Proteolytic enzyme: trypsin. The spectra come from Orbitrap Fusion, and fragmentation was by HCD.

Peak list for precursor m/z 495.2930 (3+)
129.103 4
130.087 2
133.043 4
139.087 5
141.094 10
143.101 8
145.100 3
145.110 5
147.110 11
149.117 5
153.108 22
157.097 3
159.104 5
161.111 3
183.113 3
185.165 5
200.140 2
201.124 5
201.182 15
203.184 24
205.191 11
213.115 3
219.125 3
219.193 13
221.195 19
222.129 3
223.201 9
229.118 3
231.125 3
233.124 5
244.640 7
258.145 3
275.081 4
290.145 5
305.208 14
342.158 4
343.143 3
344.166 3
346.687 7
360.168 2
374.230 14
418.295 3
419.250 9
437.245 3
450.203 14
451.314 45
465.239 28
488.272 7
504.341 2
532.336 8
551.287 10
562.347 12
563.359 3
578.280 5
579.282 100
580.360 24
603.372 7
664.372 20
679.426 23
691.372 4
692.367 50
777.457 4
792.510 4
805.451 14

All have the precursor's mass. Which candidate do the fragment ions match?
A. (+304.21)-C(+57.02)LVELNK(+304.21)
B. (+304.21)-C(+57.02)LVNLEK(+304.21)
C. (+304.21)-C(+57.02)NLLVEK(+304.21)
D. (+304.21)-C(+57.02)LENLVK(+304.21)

(+304.21)-C(+57.02)NLLVEK(+304.21), listed as C. b and y ions matched in the spectrum: 2 for A, 3 for B, 8 for C and 2 for D.

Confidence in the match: near certain, 99%
Peak annotations:
133.04  imm(C(cam))
201.12  internal VE-CO
229.12  internal VE
437.25  a(1)
451.31  y(1)
465.24  b(1)
551.29  a(2)
562.35  y(2)-H2O
579.28  b(2)
580.36  y(2)
664.37  a(3)
679.43  y(3)
692.37  b(3)
777.46  a(4)
792.51  y(4)
805.45  b(4)